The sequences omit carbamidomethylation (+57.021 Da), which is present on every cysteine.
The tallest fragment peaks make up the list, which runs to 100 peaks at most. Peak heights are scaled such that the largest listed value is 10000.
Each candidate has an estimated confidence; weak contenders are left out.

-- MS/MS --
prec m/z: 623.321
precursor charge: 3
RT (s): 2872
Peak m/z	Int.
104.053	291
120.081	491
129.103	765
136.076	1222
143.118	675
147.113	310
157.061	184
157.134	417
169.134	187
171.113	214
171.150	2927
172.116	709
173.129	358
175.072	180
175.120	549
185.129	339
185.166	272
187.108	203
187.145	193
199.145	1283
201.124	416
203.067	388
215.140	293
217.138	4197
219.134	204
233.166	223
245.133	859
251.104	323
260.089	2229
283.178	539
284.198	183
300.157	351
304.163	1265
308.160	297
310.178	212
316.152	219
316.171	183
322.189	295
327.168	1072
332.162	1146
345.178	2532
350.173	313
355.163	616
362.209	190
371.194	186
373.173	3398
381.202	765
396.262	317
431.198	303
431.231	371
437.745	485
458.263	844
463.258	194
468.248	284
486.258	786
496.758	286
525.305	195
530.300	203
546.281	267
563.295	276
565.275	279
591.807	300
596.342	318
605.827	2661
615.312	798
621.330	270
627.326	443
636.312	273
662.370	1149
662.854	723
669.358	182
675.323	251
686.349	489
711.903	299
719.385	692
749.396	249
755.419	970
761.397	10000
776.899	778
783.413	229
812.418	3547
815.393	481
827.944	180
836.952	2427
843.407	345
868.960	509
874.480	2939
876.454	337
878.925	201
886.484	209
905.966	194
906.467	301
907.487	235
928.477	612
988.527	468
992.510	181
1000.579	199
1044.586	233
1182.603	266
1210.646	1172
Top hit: MIADIAAGHISIEHSFR [firm, 99%]
Monoisotopic mass: 1866.9411 Da
Matched intensity: 21%
Bond coverage: 12 of 16
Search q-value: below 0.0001
Precursor neutral mass: 1866.941 Da
Order taken from the database: I5-A6, I10-I12, H14-S15
Peak labels: 175.120 y(1), 322.189 y(2), 546.281 y(4), 675.323 y(5), 988.527 y(8), 563.295 y(9)^2, 1182.603 y(10), 591.807 y(10)^2, 627.326 y(11)^2, 719.385 y(13)^2, 776.899 y(14)^2, 812.418 y(15)^2, 868.960 y(16)^2, 245.133 b(2), 316.171 b(3), 431.198 b(4), 486.258 y(8)-17^2, 217.138 a(2), 300.157 internal IAD, 371.194 internal ADIA, 104.053 M immonium, 120.081 F immonium
Probable co-eluting peptide: SDGIIPVNEFR/2 at m/z 623.82, with 203.067 b(2), 260.089 b(3), 373.173 b(4), 565.275 y(4), 761.397 y(6), 874.480 y(7), 1044.586 y(9)

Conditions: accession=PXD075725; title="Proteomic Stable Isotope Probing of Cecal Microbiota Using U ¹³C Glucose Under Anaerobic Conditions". The sample: organism: mouse cecal microbiota; treatment: 100% U-13C glucose labelling; medium: deoxygenated M9 medium with 0.3 g/L sodium thioglycolate; setting: anaerobic incubation. The protease used was trypsin. The instrument in this experiment was Orbitrap Fusion Lumos; ions were fragmented by HCD.